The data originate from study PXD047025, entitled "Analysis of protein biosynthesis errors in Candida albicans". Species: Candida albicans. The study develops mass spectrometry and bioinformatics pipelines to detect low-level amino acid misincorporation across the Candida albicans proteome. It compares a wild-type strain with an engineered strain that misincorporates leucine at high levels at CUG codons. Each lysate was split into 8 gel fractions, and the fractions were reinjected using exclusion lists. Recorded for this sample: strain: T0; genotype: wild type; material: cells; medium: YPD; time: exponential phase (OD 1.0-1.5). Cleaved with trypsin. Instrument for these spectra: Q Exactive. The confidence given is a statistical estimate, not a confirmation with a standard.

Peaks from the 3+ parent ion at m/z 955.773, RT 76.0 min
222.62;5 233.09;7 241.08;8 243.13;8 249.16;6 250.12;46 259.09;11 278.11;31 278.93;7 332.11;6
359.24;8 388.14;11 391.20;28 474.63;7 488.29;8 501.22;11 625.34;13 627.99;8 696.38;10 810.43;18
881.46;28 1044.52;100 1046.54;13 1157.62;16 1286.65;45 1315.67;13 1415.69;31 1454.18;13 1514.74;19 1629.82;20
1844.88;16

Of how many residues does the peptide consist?
24 residues long.

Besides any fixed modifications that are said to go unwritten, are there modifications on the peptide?
The answer is no.

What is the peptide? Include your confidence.
NYIEEEIESEDVEEIYANAHEAIR (prob. 0.99)

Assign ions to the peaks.
int EE-H2O	241.08
int IE	243.13
a2	250.12
int EE	259.09
b2	278.11
y3	359.24
int EEE	388.14
b3	391.20
y4	488.29
int IEEE	501.22
y5	625.34
y6	696.38
y7	810.43
y8	881.46
y9	1044.52
y10	1157.62
y11	1286.65
y12	1415.69
y13	1514.74

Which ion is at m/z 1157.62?
m/z 1157.62 is identified as y10, representing the last 10 residues (IYANAHEAIR), charge 1+.